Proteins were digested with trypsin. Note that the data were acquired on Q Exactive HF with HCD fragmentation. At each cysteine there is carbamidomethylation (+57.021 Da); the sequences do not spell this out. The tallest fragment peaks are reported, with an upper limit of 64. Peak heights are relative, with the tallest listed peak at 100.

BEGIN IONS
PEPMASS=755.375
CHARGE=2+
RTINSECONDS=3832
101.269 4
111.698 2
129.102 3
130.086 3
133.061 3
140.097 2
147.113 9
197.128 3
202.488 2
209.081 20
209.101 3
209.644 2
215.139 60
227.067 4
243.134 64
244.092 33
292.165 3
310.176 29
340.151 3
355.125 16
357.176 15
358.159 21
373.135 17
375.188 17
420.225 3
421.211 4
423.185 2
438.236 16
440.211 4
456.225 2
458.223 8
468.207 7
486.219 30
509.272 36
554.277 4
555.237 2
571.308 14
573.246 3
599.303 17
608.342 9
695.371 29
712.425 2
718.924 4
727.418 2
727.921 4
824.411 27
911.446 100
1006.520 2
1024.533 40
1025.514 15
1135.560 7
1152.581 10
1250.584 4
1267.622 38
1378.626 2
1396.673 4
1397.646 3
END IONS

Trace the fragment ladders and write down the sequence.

Charge 2+ and m/z 755.375 put the neutral mass of the precursor at 1508.735 Da.

Beginning at water plus a proton (19.018), read the y ions from the C-terminus:
y1 147.113: +128.095 = K
y2 310.176: +163.063 = Y
y3 438.236: +128.060 = Q
y4 509.272: +71.036 = A
y5 608.342: +99.070 = V
y6 695.371: +87.029 = S
y7 824.411: +129.040 = E
y8 911.446: +87.035 = S
y9 1024.533: +113.087 = L/I
y10 1152.581: +128.048 = Q
y11 1267.622: +115.041 = D
y12 1396.673: +129.051 = E
MH+ - last y ion: 113.07 = L/I

Take a proton (1.007) as the start and read the b series from the N-terminus:
b2 243.134: +242.127 = a gap consistent with E + L/I, or K + N
b3 358.159: +115.025 = D
b4 486.219: +128.060 = Q
b5 599.303: +113.084 = L/I

The peptide matched here is IEDQLSESVAQYK; its mass is calculated as 1508.736 Da. The ladders do not distinguish L from I.

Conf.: 99%
Assignments: 129.10 = y1-H2O, 130.09 = y1-NH3, 147.11 = y1, 215.14 = a2, 243.13 = b2, 244.09 = int(DQ), 292.17 = y2-H2O, 310.18 = y2, 340.15 = b3-H2O, 355.13 = int(EDQ-H2O), 357.18 = int(DQL), 358.16 = b3, 373.14 = int(EDQ), 420.23 = y3-H2O, 421.21 = y3-NH3, 438.24 = y3, 456.23 = y8 2+, 458.22 = a4, 468.21 = b4-H2O, 486.22 = b4, 509.27 = y4, 571.31 = a5, 599.30 = b5, 608.34 = y5, 695.37 = y6, 824.41 = y7, 911.45 = y8, 1006.52 = y9-H2O, 1024.53 = y9, 1135.56 = y10-NH3, 1152.58 = y10, 1250.58 = y11-NH3, 1267.62 = y11, 1396.67 = y12